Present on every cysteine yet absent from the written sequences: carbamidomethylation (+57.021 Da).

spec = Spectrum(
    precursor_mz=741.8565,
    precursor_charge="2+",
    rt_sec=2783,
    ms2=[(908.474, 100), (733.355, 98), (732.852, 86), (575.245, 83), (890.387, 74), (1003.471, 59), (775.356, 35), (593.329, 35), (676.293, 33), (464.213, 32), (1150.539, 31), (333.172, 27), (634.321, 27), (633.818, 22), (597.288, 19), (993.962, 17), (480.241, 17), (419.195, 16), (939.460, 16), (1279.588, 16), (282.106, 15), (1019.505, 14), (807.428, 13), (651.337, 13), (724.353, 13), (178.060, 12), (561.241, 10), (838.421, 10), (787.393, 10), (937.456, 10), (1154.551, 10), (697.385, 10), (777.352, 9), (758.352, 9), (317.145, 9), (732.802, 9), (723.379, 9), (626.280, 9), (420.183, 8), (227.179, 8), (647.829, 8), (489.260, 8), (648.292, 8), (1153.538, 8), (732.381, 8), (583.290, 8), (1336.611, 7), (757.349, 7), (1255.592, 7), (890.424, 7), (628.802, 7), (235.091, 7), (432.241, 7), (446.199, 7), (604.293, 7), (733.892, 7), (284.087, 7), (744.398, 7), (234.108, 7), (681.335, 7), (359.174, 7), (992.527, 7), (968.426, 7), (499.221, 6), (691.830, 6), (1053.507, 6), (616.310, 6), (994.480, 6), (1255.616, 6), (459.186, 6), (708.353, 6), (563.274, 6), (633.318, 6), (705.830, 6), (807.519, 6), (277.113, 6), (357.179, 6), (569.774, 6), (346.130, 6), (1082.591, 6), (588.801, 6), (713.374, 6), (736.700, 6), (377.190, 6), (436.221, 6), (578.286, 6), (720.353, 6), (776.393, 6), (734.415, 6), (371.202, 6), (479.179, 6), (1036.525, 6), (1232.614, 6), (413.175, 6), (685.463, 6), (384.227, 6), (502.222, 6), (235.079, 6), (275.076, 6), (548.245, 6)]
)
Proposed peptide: LATCETVDFWLK
Match probability: 0.70
Ion assignments: 446.199 = b4, 548.245 = int. VDFW, 575.245 = b5, 593.329 = y4, 648.292 = a6, 676.293 = b6, 708.353 = y5, 732.852 = prec-H2O^2, 733.355 = prec-NH3^2, 757.349 = b7-H2O, 775.356 = b7, 807.428 = y6, 890.387 = b8, 908.474 = y7, 1019.505 = y8-H2O, 1336.611 = b11

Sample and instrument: Organism(s): Homo sapiens. Sample conditions: material: esophagogastric junction tissue. Proteins were cut into peptides with trypsin. Tandem mass spectra were obtained on autoflex.